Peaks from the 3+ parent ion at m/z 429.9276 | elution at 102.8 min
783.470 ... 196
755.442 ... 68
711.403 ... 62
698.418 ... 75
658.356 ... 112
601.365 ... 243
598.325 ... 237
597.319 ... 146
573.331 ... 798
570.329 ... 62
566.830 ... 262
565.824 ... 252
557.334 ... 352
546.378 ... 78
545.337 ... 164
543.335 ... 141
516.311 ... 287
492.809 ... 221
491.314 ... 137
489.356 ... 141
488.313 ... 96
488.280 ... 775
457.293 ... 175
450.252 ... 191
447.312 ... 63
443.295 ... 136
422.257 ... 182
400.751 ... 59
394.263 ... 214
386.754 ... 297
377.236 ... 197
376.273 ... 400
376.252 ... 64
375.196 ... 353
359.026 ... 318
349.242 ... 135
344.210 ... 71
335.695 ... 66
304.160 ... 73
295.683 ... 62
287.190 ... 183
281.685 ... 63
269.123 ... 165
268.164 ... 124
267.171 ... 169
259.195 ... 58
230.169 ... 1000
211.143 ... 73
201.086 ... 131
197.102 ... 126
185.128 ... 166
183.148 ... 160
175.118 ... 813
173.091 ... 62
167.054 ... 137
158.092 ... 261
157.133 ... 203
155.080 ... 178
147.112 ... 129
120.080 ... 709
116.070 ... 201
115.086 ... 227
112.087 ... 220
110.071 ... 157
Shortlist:
#1 [+229.1629]-FRGPLLAER (confidence 0.99)
PTMs: a TMT 6/10/11-plex tag on the N-terminus | Monoisotopic mass: 1286.7662 Da | Backbone bonds with an ion: 8 of 8 | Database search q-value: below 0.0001 | Residues the ladder does not order: none
Assigned peaks:
immonium R-NH3: 112.087
immonium F: 120.080
int. GP: 155.080
int. LA-CO: 157.133
y1-NH3: 158.092
int. AE-CO: 173.091
y1: 175.118
int. PL-CO: 183.148
int. LA: 185.128
int. AE: 201.086
int. PL: 211.143
tag ion: 230.169
b2++: 267.171
int. GPL: 268.164
b3++: 295.683
y2: 304.160
b4-NH3++: 335.695
b4++: 344.210
a1: 349.242
y3: 375.196
b1: 377.236
b5++: 400.751
b6++: 457.293
y4: 488.280
b7++: 492.809
b2-NH3: 516.311
b8++: 557.334
b3-NH3: 573.331
y5: 601.365
y6: 698.418
y7: 755.442
b5-NH3: 783.470

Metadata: Species in the dataset: Mus musculus and Rattus norvegicus. The peptides result from digestion with trypsin. Note that the instrument was Q Exactive HF.